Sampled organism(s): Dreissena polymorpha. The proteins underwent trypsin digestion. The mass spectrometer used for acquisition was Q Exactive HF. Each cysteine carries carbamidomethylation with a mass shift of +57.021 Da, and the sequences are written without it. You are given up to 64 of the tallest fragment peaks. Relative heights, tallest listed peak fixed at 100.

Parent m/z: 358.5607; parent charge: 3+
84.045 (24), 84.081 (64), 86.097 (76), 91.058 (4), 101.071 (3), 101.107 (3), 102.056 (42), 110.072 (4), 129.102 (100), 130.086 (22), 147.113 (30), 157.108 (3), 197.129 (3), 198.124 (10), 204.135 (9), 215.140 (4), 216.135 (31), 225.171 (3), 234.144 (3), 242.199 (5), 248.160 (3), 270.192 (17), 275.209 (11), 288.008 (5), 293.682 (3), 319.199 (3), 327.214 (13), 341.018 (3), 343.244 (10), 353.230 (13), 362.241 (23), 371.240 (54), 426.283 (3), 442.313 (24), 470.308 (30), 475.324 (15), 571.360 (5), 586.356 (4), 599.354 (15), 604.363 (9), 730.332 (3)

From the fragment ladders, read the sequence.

Precursor (3+) at m/z 358.5607: neutral mass 1072.660 Da.

y-ion ladder, read starting at the C-terminus, from H2O plus a proton (19.018):
y1 147.113: +128.095 = K
y2 275.209: +128.096 = K
y3 362.241: +87.032 = S
y4 475.324: +113.083 = L/I
y5 604.363: +129.039 = E
Step from the last y ion to MH+: 469.30 = an open gap

In the b series, reading runs from the N-terminus and begins at a proton (1.007):
b2 270.192: +269.185 = maybe L/I + R; order not shown
b3 371.240: +101.048 = T
b4 470.308: +99.068 = V
b5 599.354: +129.046 = E

Sequence with mass gaps: (269.185 Da)TVELSKK. Read L as L or I.

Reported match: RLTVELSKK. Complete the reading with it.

Gap 269.185 -> RL (269.185)
Its calculated mass is 1072.660 Da, and the precursor gives 1072.660.

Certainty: confident
Peak assignments: 84.045: Imm-E-H2O, 84.081: Imm-K-NH3, 86.097: Imm-L/I, 101.107: Imm-K, 102.056: Imm-E, 129.102: y1-H2O, 130.086: y1-NH3, 147.113: y1, 197.129: internal LT-H2O, 198.124: internal SK-H2O, 215.140: internal LT, 216.135: internal SK, 242.199: a2, 270.192: b2, 275.209: y2, 293.682: y5-H2O²⁺, 343.244: a3, 353.230: b3-H2O, 362.241: y3, 371.240: b3, 442.313: a4, 470.308: b4, 475.324: y4, 571.360: a5, 586.356: y5-H2O, 599.354: b5, 604.363: y5